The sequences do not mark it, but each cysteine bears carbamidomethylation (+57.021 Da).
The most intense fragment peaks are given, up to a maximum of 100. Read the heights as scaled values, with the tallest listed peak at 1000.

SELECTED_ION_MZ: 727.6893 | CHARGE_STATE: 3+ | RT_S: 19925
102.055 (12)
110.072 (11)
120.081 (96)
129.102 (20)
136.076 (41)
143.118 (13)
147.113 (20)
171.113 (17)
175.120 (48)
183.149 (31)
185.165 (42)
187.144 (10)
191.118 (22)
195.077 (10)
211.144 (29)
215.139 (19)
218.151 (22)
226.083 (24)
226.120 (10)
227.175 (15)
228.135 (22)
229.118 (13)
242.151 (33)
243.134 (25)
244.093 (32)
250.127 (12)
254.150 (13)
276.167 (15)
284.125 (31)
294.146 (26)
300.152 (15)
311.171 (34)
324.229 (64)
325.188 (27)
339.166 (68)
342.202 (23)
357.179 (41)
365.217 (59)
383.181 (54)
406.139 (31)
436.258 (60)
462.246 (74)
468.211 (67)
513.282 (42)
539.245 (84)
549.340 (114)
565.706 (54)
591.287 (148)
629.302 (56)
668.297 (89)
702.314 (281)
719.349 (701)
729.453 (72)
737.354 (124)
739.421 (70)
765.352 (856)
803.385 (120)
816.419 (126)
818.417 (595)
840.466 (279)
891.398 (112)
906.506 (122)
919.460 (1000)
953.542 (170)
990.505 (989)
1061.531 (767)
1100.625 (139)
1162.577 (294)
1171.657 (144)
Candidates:
* ENLEAYVAETAATVQEWTR (confident)
Modified residues: none
Formula: C95H145N25O34
Precursor mass error: +3.4 ppm
Backbone bonds with an ion: 12 of 18
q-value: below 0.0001
Organism: Toxoplasma gondii
Measured neutral mass: 2180.046 Da
Peak labels:
a1 102.06
Y immonium 136.08
internal-VA-CO 143.12
internal-VA 171.11
y1 175.12
internal-LE-CO 215.14
b2-H2O 226.08
internal-NL 228.14
internal-LE 243.13
b2 244.09
y2 276.17
b3-H2O 339.17
b3 357.18
y3 462.25
b4-H2O 468.21
b5-H2O 539.25
y4 591.29
b6-H2O 702.31
y5 719.35
y6 818.42
y7 919.46
y8 990.51
y9 1061.53
y10 1162.58

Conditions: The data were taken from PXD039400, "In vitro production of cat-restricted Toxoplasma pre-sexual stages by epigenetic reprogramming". The study covers Homo sapiens and Toxoplasma gondii RH. Digestion: trypsin. The instrument used was Q Exactive HF.